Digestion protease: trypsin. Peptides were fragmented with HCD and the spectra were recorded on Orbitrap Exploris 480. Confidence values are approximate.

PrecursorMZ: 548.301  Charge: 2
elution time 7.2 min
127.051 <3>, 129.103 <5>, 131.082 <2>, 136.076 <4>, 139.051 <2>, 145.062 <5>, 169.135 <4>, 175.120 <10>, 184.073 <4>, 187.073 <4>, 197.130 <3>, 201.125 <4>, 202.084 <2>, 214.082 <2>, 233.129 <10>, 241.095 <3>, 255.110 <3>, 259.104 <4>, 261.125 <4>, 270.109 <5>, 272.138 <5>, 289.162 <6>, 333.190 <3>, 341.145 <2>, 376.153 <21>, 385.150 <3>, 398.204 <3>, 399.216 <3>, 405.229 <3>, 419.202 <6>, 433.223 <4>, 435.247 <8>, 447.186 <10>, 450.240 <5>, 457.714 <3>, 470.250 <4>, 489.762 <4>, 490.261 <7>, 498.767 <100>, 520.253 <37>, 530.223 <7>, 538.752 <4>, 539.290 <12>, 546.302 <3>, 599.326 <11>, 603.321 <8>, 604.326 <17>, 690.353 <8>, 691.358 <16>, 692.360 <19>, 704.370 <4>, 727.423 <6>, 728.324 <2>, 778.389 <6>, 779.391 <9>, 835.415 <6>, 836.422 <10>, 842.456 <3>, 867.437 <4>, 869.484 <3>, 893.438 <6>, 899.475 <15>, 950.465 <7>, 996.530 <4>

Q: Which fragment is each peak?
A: y1 +R 175.120; y3 +SH 399.216; y5 +SI 599.326; y6 +K 727.423; y7 +D 842.456; y8 +G 899.475; y8(2+) 450.240; y9 +P 996.530; y9(2+) 498.767; b2 +VP 197.130; y9-H2O(2+) 489.762; y9-NH3(2+) 490.261; a2 169.135; p-H2O(2+) 539.290; int PGD 270.109; int PGDK 398.204

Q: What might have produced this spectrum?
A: VPGDKSISHR (very high)

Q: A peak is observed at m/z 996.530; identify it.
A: For m/z 996.530, the assignment is y9: the last 9 residues (PGDKSISHR), charge 1+.

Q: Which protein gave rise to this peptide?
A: 3-phosphoshikimate 1-carboxyvinyltransferase (aroA, A0A6N7IPR5, Desulfofundulus thermobenzoicus), residues 17 to 26; the same sequence is also encoded elsewhere (other genes: 1).

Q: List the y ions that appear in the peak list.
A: y1, y3, y5, y6, y7, y8 and y9.